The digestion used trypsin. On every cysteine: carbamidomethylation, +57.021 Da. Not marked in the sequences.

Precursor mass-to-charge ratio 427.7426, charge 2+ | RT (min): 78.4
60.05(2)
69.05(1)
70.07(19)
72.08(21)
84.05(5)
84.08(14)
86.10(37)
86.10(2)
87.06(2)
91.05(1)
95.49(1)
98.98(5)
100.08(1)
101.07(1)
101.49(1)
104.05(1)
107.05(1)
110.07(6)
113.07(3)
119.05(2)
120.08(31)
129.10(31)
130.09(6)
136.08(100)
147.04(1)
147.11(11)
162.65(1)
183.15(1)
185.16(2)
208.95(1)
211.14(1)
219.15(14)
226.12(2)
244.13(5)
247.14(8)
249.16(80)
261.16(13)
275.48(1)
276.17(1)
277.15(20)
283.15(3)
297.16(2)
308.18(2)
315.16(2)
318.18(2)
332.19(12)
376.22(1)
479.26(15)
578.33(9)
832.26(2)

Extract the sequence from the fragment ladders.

Precursor m/z = 427.7426, charge = 2+, neutral mass = 853.471 Da.

y series, C-terminal residue first, counted from water plus a proton (19.018):
y1 147.11: +128.09 = K
y2 261.16: +114.05 = N
y3 332.19: +71.03 = A
y4 479.26: +147.07 = F
y5 578.33: +99.07 = V
Interval from the last y ion to the full peptide (MH+): 276.15 = a gap consistent with L/I + Y

With a proton (1.007) as the starting point, the b ladder from the N-terminus reads:
b2 277.15: +276.14 = a gap consistent with L/I + Y
b3 376.22: +99.07 = V

Partial sequence: [276.14 Da]VFANK.

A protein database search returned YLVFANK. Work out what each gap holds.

- YL: calculated 276.147, observed 276.14
Whole peptide: calculated 853.470 Da, measured 853.471.

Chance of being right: 0.98
Ions assigned: 147.11 [y1], 261.16 [y2], 332.19 [y3], 479.26 [y4], 578.33 [y5], 277.15 [b2], 376.22 [b3], 129.10 [y1-H2O], 130.09 [y1-NH3], 244.13 [y2-NH3], 315.16 [y3-NH3], 249.16 [a2], 219.15 [int. VF-CO], 247.14 [int. VF], 318.18 [int. VFA], 72.08 [imm V], 84.08 [imm K-NH3], 86.10 [imm L/I], 87.06 [imm N], 120.08 [imm F], 136.08 [imm Y]